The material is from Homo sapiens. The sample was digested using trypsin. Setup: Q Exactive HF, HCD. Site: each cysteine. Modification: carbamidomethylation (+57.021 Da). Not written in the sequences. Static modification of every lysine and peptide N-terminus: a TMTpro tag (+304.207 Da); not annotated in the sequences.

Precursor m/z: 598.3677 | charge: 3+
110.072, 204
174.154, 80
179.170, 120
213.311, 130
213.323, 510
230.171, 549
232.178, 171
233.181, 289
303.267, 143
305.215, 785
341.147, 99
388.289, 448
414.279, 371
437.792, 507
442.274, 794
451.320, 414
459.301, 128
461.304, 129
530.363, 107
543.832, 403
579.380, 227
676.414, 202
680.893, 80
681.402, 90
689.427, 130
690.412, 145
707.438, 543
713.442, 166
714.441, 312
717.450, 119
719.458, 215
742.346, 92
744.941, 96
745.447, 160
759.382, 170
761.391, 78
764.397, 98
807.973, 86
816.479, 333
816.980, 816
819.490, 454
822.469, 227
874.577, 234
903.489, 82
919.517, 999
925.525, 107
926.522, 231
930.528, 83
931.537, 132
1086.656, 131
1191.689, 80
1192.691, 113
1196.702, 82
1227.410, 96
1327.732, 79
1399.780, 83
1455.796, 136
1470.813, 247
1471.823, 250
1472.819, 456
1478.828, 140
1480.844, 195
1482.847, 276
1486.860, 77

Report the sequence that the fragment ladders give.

Precursor m/z = 598.3677, charge = 3+, neutral mass = 1792.081 Da.

Beginning at water plus a proton (19.018), read the y ions from the C-terminus:
y1 451.320: +432.302 = K(+304.21)
y2 579.380: +128.060 = Q
y3 707.438: +128.058 = Q
y4 822.469: +115.031 = D
y5 919.517: +97.048 = P
Difference between MH+ and the last y ion: 873.57 = tentatively H + K(+304.21), after taking off the terminal +304.21, order unknown

b ladder, starting at 1.007 for a proton, read from the N-terminus:
b1 442.274: +441.267 = H with the terminal +304.21
b2 874.577: +432.303 = K(+304.21)
b4 1086.656: +212.079 = tentatively D + P, order unknown
From the final b ion to the full peptide (MH+, water subtracted): 688.42 = a gap that this step does not resolve

The matching sequence is HKPDQQK, which has a calculated mass of 1792.078 Da.

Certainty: 0.99
Matched peaks: 110.07: immonium H, 305.22: tag ion, 341.15: int. PDQ, 414.28: a1, 437.79: b2 2+, 442.27: b1, 451.32: y1, 543.83: b4 2+, 579.38: y2, 676.41: y6 2+, 689.43: y3-H2O, 690.41: y3-NH3, 707.44: y3, 822.47: y4, 874.58: b2, 919.52: y5, 1086.66: b4, 1196.70: b5-H2O